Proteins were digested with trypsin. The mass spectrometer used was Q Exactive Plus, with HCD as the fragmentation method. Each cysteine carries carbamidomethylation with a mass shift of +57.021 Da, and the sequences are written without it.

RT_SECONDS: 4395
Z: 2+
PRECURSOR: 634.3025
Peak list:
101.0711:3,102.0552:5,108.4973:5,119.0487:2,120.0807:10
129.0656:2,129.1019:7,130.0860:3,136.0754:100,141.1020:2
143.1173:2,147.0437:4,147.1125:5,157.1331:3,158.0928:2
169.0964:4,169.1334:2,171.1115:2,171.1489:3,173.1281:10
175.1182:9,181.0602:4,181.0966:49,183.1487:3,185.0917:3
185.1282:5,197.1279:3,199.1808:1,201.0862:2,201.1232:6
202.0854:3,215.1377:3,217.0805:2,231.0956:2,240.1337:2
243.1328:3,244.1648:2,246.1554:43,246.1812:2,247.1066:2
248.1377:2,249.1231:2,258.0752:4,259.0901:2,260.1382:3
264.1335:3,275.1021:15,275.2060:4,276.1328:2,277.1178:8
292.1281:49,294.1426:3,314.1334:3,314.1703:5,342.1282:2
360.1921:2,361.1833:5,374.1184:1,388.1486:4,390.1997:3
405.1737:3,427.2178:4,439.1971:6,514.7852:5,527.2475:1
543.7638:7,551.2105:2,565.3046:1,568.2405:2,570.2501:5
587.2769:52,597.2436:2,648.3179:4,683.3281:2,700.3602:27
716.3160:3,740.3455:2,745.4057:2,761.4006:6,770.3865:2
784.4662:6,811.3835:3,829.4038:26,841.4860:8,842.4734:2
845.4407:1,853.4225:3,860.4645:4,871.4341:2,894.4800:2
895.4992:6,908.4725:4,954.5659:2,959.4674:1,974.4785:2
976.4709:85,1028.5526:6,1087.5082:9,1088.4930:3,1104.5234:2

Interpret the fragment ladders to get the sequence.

The 2+ precursor at m/z 634.3025 corresponds to a neutral mass of 1266.590 Da.

Here is the y series, read from the C-terminus and starting from water plus a proton (19.018):
y1 175.1182: +156.1004 = R
y2 246.1554: +71.0372 = A
y3 361.1833: +115.0279 = D
y5 587.2769: +226.0936 = maybe E + P; order not shown
y6 700.3602: +113.0833 = L/I
y7 829.4038: +129.0436 = E
y8 976.4709: +147.0671 = F
y9 1104.5234: +128.0525 = Q
Mass difference, last y ion to MH+: 163.07 = Y

b ladder, read from the N-terminal end, beginning with a proton (1.007):
b2 292.1281: +291.1208 = maybe Q + Y; order not shown
b3 439.1971: +147.0690 = F
b4 568.2405: +129.0434 = E

Reading, N- to C-terminus: YQFEL(226.0936 Da)DAR (unresolved stretches are given as masses). Leu and Ile weigh the same, so both are written L.

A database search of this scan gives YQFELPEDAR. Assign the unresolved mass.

PE accounts for the 226.0936 gap (calc. 226.095).
Whole peptide: calculated 1266.588 Da, measured 1266.590.

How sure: 0.99
Interpreted peaks:
immonium Q	101.0711
immonium E	102.0552
immonium F	120.0807
immonium Y	136.0754
y1-NH3	158.0928
y1	175.1182
internal EL-CO	215.1377
internal EL	243.1328
y2	246.1554
internal QF-CO	248.1377
internal FE-CO	249.1231
a2	264.1335
b2-NH3	275.1021
internal QF	276.1328
internal FE	277.1178
b2	292.1281
y5(2+)	294.1426
internal PED	342.1282
y3	361.1833
internal FEL	390.1997
internal QFE	405.1737
b3	439.1971
y9-H2O(2+)	543.7638
b4-NH3	551.2105
b4	568.2405
y5-NH3	570.2501
y5	587.2769
y6-NH3	683.3281
y6	700.3602
y7	829.4038
y8	976.4709
y9-NH3	1087.5082
y9	1104.5234
Probably mixed in: IAELGPTIIQGR/2 at m/z 634.37, with b2 185.1282, b3 314.1703, y7 784.4662, y8 841.4860, y9 954.5659